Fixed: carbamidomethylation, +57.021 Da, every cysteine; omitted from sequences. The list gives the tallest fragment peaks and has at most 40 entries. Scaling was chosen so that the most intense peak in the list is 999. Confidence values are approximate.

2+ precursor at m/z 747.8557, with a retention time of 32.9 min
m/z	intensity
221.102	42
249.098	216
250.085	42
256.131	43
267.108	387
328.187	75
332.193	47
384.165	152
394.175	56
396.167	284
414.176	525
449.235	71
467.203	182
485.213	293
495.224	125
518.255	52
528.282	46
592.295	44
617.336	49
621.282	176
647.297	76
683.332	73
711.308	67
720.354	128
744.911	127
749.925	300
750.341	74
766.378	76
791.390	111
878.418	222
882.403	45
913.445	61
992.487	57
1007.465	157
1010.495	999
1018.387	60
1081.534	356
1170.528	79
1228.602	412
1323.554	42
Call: EHFAPFGTITSCK
P(correct): 99%
Calculated monoisotopic mass: 1493.6973 Da | Intensity explained: 64% | Backbone bonds with an ion: 8 of 12 | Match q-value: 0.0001 | Order taken from the database: G7-I9, S11-K13
Peak assignments: {"y9": 1010.495, "b3": 414.176, "y11": 1228.602, "b2": 267.108, "y10": 1081.534, "b4": 485.213, "b3-H2O": 396.167, "b2-H2O": 249.098, "b4-H2O": 467.203, "y4": 495.224, "y7": 766.378, "y12++": 683.332, "y8": 913.445, "y9-H2O": 992.487, "y3": 394.175}

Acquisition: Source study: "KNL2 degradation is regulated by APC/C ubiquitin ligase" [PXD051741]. Sample: Arabidopsis thaliana. Experimental condition: extract: IgG bead affinity purification, in-gel tryptic digest. Peptides were generated by digestion with trypsin. Instrument used: maXis.